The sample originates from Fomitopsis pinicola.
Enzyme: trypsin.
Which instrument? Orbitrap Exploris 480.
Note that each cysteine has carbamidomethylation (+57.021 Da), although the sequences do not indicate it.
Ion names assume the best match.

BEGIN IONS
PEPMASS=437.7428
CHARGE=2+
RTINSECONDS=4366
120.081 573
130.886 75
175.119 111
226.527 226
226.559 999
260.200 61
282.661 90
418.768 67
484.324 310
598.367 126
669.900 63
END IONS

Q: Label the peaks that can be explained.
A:
175.12 y1 +R
484.32 y4 +VLP
598.37 y5 +N
120.08 immonium F

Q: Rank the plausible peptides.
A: EFNVLPR, 0.99

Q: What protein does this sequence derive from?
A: Proline dehydrogenase (FOMPIDRAFT_162757, S8DP62, Fomitopsis schrenkii), residues 328 to 334.

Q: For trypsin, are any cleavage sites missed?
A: It has none.